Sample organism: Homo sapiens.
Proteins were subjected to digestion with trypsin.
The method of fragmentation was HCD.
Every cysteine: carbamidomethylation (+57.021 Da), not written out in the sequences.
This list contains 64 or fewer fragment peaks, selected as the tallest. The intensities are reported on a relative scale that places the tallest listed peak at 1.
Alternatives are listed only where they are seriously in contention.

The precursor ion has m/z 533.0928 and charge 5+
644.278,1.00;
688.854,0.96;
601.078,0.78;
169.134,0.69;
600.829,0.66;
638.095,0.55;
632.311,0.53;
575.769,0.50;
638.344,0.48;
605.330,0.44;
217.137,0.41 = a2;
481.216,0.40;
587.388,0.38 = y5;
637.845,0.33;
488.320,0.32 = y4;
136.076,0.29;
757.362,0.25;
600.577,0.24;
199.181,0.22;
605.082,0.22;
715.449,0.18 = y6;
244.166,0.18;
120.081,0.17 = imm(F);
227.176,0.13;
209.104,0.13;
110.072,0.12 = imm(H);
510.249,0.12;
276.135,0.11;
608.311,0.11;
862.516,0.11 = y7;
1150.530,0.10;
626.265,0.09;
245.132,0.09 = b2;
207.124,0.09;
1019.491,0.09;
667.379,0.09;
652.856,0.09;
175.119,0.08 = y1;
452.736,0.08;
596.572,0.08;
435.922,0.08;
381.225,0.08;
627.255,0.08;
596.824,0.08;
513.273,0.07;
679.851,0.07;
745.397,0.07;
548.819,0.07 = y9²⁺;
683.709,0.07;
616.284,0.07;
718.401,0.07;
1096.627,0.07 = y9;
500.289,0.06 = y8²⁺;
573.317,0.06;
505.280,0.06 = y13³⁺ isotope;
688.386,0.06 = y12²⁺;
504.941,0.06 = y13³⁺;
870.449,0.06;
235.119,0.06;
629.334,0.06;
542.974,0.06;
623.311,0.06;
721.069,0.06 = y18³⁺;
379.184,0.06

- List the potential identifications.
  LMQQLHRELHAHAPHFQVSLLR (confidence 99%)

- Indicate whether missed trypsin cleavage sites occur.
  1 altogether: after R7.

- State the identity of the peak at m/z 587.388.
  The peak at m/z 587.388 comes from y5, that is, the last 5 residues (VSLLR), charge 1+.

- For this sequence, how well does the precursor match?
  Error +1.6 ppm vs. calculated m/z 533.0920.